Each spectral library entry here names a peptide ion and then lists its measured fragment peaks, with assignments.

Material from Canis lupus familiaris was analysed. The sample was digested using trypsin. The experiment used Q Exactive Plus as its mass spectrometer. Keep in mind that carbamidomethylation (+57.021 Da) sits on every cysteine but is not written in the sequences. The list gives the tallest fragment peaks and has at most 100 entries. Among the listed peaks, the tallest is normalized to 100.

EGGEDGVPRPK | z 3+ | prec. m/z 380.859
84.045: 56 immonium E-H2O
84.081: 54 immonium K-NH3
86.097: 100
87.056: 8
88.040: 6 immonium D
92.017: 3
101.071: 10
102.055: 39 a1
110.072: 22
112.087: 6 immonium R-NH3
113.071: 5
115.050: 9
115.087: 8
116.071: 4
127.087: 7
129.066: 21
129.102: 55 y1-H2O
130.050: 4
136.076: 4
141.066: 18
143.081: 6
143.118: 9
147.113: 19 y1
154.097: 3
157.097: 3
157.134: 9
159.076: 16 a2
159.113: 17
169.061: 22 b2-H2O
171.113: 4
173.092: 11
173.128: 16
175.104: 3
175.119: 40
185.103: 3
186.124: 3
187.071: 19 b2
187.108: 11
194.129: 3
195.112: 4
197.127: 3
198.087: 15
199.072: 7
199.181: 15
201.086: 5
201.123: 7
210.025: 10
212.103: 5
216.099: 4 a3
226.082: 8 b3-H2O
226.118: 5
227.065: 7
234.144: 6
240.133: 5
244.073: 4
244.094: 4 b3
244.164: 7 y2
246.156: 3
249.163: 21 y4++
252.097: 5
254.161: 27
258.144: 4
272.172: 3
274.187: 7
284.086: 9 int GED-H2O
288.203: 4
298.102: 6
302.098: 5 int GED
327.204: 5 y6++
337.150: 7
341.108: 7
345.224: 12
355.162: 4
359.119: 4 int GGED
362.691: 3
369.225: 14
375.235: 23
387.189: 4
400.265: 3 y3
406.186: 3
424.255: 6
429.282: 4
433.216: 5
437.177: 3
442.278: 11
446.272: 20
471.267: 7
488.251: 5
490.240: 3
497.320: 87 y4
517.311: 23
534.262: 20
559.327: 6
574.318: 5
577.256: 5
632.336: 5
647.344: 8
653.408: 5 y6
742.381: 17
768.438: 3 y7
Probability: 0.99

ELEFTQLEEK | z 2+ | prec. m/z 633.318
101.071: 24 immonium Q
102.055: 66 a1
110.072: 18
112.087: 6
120.081: 96 immonium F
126.055: 6
127.087: 14
129.066: 12
130.050: 6
133.043: 53
136.076: 19
139.087: 6
141.065: 8
147.113: 51 y1
155.081: 13
155.118: 9
157.133: 6
167.081: 7
171.113: 7
175.119: 29
183.113: 15
183.149: 7
185.165: 6
187.144: 10
193.097: 20
195.076: 17
200.103: 9
200.139: 15
201.123: 8
210.123: 8
211.144: 7
215.139: 95 a2
225.123: 31 b2-H2O
228.135: 6
229.119: 8
230.114: 19
233.164: 9
238.118: 7
242.150: 6
243.134: 30 b2
244.164: 14
246.127: 100
259.072: 5
260.196: 15
261.158: 7
261.971: 5
274.121: 36
276.156: 19 y2
277.119: 8
282.167: 6
285.090: 6
288.202: 6
299.171: 6
301.186: 7
325.187: 9 int TQL-H2O
343.198: 8 int TQL
350.135: 6
354.168: 17 b3-H2O
367.202: 11
372.178: 9 b3
376.998: 7
377.181: 8 int FTQ
379.221: 21
387.188: 18 y3-H2O
405.195: 12 y3
407.266: 7
414.132: 9
414.235: 7
415.730: 12
416.231: 22
434.153: 23
462.761: 6
472.242: 6 int TQLE
478.192: 6
518.282: 25 y4
535.322: 6
584.275: 6
592.313: 7
601.294: 7
606.360: 12
607.365: 13
637.348: 9
646.344: 13 y5
706.429: 6
733.398: 21
734.402: 27
747.390: 35 y6
757.441: 13
813.435: 7
827.454: 7
830.452: 47
831.456: 76
882.392: 7
894.453: 23 y7
924.504: 6
963.520: 5
967.563: 7
991.487: 31
1005.482: 6 y8-H2O
1023.498: 14 y8
Probability: 0.99